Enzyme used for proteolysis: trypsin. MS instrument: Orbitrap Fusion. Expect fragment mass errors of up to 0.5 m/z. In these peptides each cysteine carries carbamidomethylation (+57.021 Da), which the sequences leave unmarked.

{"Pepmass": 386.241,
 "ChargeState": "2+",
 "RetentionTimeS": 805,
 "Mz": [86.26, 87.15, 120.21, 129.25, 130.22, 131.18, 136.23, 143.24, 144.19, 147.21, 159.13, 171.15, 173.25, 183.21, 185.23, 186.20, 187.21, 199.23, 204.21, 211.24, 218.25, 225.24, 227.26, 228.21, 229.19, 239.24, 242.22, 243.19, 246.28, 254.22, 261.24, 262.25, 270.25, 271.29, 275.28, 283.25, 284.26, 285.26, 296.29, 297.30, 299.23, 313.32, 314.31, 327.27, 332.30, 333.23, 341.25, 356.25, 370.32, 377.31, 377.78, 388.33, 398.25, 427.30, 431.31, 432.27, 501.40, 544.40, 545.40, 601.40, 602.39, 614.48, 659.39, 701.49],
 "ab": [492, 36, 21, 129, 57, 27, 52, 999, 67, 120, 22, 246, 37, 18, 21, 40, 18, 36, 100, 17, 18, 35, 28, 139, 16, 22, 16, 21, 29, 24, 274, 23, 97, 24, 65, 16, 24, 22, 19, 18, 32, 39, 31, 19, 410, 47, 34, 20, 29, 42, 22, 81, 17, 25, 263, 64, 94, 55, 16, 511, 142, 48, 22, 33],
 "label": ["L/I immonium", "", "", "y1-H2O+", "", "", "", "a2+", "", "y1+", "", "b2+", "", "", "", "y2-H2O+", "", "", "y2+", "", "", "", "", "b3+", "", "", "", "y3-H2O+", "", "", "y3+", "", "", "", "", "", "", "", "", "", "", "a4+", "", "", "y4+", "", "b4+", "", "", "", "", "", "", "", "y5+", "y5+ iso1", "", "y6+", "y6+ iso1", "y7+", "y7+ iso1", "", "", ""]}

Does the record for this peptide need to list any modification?
Negative.

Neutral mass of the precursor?
Applying (m/z − 1.00728) × 2 yields 770.467 Da.

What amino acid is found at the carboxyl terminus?
K, lysine.

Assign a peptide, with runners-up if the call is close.
  GLGLVAGGK (99%)

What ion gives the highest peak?
The ion a2+ accounts for m/z 143.24: the first 2 residues (GL), charge 1+, minus CO.

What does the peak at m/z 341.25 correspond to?
m/z 341.25 represents b4+, namely the first 4 residues (GLGL), charge 1+.